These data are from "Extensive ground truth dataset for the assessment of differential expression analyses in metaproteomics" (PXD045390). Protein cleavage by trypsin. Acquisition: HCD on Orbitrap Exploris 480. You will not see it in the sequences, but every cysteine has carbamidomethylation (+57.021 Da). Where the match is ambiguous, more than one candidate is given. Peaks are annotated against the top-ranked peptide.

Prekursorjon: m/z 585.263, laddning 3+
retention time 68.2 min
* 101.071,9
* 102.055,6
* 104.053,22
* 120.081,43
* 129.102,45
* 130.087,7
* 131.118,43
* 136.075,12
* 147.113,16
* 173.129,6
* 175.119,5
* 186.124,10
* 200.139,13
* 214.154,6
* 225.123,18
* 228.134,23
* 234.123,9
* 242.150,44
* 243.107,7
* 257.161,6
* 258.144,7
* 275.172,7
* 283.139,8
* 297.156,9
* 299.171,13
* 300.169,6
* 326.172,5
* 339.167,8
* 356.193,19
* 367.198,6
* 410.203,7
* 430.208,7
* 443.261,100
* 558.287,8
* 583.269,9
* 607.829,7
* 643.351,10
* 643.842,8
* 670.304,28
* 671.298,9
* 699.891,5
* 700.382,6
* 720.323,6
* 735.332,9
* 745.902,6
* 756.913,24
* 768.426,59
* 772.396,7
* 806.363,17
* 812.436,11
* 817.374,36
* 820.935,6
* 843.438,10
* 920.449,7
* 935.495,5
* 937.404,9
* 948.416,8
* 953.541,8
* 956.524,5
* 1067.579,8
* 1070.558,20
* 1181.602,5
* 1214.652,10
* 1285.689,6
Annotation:
147.113 → y(1)
367.198 → y(3)
583.269 → y(5)
670.304 → y(6)
817.374 → y(7)
948.416 → y(8)
735.332 → b(7)
806.363 → b(8)
937.404 → b(9)
129.102 → y(1)-H2O
130.087 → y(1)-NH3
102.055 → imm E
104.053 → imm M
120.081 → imm F
136.075 → imm Y
Shortlist:
1) FKASN[Deamidated]GEAMFSSEGYK [80%]
2) none of these [20%]